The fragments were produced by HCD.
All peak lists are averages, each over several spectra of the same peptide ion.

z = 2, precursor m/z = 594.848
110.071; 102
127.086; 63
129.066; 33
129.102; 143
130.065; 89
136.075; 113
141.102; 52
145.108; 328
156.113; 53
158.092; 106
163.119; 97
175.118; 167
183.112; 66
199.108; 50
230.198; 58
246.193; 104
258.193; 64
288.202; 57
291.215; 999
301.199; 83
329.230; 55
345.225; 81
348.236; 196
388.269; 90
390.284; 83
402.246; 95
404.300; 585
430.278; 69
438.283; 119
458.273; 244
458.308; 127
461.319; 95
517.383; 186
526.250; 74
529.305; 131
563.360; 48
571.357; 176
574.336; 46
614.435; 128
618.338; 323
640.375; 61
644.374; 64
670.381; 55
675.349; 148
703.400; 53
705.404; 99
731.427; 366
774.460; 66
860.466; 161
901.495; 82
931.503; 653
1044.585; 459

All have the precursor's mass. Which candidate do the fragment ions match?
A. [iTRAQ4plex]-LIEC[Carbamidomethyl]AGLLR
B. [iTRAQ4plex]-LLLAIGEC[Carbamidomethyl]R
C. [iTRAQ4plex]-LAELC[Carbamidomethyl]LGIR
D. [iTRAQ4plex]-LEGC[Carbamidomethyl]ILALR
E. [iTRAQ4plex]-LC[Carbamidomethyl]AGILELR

Choice C, [iTRAQ4plex]-LAELC[Carbamidomethyl]LGIR. Match counts for b and y ions: 6 for A, 3 for B, 13 for C, 5 for D and 5 for E.

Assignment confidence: near certain
Interpreted peaks: 931.503 -> y8 | 731.427 -> y6 | 145.108 -> whole tag | 618.338 -> y5 | 458.273 -> b3 | 571.357 -> b4 | 175.118 -> y1 | 860.466 -> y7 | 458.308 -> y4 | 158.092 -> y1-NH3 | 901.495 -> b7 | 345.225 -> y3 | 430.278 -> a3 | 258.193 -> b1 | 230.198 -> a1 | 288.202 -> y2 | 329.230 -> b2